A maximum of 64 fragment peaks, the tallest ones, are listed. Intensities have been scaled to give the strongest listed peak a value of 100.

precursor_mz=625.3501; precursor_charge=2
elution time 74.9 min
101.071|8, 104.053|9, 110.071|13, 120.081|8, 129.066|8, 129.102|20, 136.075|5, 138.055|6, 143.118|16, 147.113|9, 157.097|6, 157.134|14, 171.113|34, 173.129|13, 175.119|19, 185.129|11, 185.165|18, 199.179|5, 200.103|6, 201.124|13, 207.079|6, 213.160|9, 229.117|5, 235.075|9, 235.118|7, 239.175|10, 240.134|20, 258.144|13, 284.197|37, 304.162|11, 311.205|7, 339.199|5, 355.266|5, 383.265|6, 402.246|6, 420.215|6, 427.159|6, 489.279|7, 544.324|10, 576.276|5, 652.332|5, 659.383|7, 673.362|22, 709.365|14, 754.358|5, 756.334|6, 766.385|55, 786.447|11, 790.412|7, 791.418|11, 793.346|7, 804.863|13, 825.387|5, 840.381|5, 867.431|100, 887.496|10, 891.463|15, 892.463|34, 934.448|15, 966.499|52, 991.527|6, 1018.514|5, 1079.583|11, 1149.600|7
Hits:
1. VAIVTGGYSGLGR, 99%
PTMs: none
Elemental formula: C55H92N16O17
Theoretical neutral mass: 1248.6826 Da
Matched intensity: 55%
Bonds covered: 8 of 12
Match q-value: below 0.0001
Observed mass: 1248.686 Da
Ion assignments:
101.071|8 <none>, 104.053|9 <none>, 110.071|13 <none>, 120.081|8 <none>, 129.066|8 <none>, 129.102|20 <none>, 136.075|5 <Imm-Y>, 138.055|6 <none>, 143.118|16 <a2>, 147.113|9 <none>, 157.097|6 <none>, 157.134|14 <int(AI-28)>, 171.113|34 <b2>, 173.129|13 <int(VT-28)>, 175.119|19 <y1>, 185.129|11 <int(AI)>, 185.165|18 <int(IV-28)>, 199.179|5 <none>, 200.103|6 <none>, 201.124|13 <int(VT)>, 207.079|6 <none>, 213.160|9 <int(IV)>, 229.117|5 <none>, 235.075|9 <none>, 235.118|7 <none>, 239.175|10 <none>, 240.134|20 <int(VTG-18)>, 258.144|13 <int(VTG)>, 284.197|37 <b3>, 304.162|11 <none>, 311.205|7 <none>, 339.199|5 <none>, 355.266|5 <none>, 383.265|6 <b4>, 402.246|6 <y4>, 420.215|6 <none>, 427.159|6 <none>, 489.279|7 <y5>, 544.324|10 <none>, 576.276|5 <none>, 652.332|5 <none>, 659.383|7 <none>, 673.362|22 <none>, 709.365|14 <y7>, 754.358|5 <none>, 756.334|6 <none>, 766.385|55 <y8>, 786.447|11 <none>, 790.412|7 <none>, 791.418|11 <none>, 793.346|7 <none>, 804.863|13 <none>, 825.387|5 <none>, 840.381|5 <none>, 867.431|100 <y9>, 887.496|10 <none>, 891.463|15 <none>, 892.463|34 <none>, 934.448|15 <none>, 966.499|52 <y10>, 991.527|6 <none>, 1018.514|5 <none>, 1079.583|11 <y11>, 1149.600|7 <none>

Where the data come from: Digestion was done with trypsin. MS instrument: Orbitrap Exploris 480 | fragmentation: HCD.